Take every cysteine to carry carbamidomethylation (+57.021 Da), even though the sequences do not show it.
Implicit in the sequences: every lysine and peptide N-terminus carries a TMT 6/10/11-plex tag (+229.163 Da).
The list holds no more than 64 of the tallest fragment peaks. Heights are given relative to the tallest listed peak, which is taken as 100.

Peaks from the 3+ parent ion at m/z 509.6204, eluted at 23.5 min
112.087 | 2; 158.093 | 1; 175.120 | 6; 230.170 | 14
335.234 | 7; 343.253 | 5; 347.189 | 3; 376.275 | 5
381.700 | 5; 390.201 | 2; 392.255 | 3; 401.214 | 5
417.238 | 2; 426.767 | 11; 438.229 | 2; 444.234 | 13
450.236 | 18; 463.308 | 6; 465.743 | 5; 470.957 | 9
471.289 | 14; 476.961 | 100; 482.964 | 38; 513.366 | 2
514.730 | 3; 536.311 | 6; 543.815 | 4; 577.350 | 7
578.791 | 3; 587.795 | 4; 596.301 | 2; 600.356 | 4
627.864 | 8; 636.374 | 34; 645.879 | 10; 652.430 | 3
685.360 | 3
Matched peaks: 376.275 is y1, 463.308 is y2, 577.350 is y3, 343.253 is b1, 335.234 is b4^2, 392.255 is b5^2, 543.815 is y8-98^2, 652.430 is b4-17, 426.767 is b6-98^2, 476.961 is prec-98^3, 112.087 is immonium R-17, 230.170 is cleaved tag
Interpretation: LLGRNS[Phospho]NSK (0.99)
Modifications: phosphorylation on S6
Monoisotopic mass: 1525.8383 Da
Precursor error: +0.7 ppm
Matched intensity: 45%
Bonds covered: 6 of 8
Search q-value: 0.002
Protein match: Cold shock domain-containing protein E1 (CSDE1, O75534)
Taxon: Homo sapiens
Neutral mass: 1525.839 Da
Residues the ladder does not order: L2-R4

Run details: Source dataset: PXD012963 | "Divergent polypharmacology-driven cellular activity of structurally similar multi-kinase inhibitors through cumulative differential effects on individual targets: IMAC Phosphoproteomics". Taxonomy: Homo sapiens. Experimental condition: strain: NCI-H1155; material: cells; health: lung cancer cell line; dose: 1 µM; time: 3 h; extract: IMAC phosphopeptide enrichment; tmt channels: DMSO vehicle, foretinib, cabozantinib (duplicates each). Enzymatic digestion was performed using trypsin. Mass spectrometer used: Q Exactive.